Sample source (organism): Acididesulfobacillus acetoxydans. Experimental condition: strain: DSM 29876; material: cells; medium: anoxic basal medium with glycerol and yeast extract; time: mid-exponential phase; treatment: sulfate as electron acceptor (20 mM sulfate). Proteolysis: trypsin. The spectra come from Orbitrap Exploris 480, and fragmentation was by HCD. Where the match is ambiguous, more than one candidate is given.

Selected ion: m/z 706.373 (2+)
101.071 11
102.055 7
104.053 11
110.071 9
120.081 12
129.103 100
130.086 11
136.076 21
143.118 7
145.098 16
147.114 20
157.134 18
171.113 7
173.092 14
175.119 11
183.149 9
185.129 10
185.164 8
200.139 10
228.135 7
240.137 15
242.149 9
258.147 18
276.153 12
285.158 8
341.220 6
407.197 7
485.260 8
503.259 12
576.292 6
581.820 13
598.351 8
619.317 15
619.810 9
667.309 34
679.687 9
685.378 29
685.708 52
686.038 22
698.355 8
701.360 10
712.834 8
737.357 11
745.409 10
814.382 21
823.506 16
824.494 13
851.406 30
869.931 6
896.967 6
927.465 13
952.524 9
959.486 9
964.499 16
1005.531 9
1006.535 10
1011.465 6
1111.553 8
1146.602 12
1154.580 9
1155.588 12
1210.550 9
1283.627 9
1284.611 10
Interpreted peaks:
- y1 +K, 147.11
- y2 +E, 276.15
- y3 +M, 407.20
- y5 +PY, 667.31
- y6 +F, 814.38
- y7 +L, 927.47
- y9 +NL, 1154.58
- y10 +E, 1283.63
- b2 +KE, 258.15
- b4 +NL, 485.26
- b5 +L, 598.35
- b6 +F, 745.41
- b8 +PY, 1005.53
- y1-H2O, 129.10
- y1-NH3, 130.09
- b2-H2O, 240.14
- internal-NLL, 341.22
- immonium E, 102.06
- immonium M, 104.05
- immonium F, 120.08
- immonium Y, 136.08
- b8 13C, 1006.54
- y9 13C, 1155.59
Leading candidate: KENLLFPYMEK
Estimated confidence: almost certain, 99%
Elemental formula: C66H102N14O18S
Backbone bonds with an ion: 8 of 10
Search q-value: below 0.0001
Organism: Acididesulfobacillus acetoxydans
Neutral mass: 1410.731 Da
Order not shown by the fragments: N3-L4, P7-Y8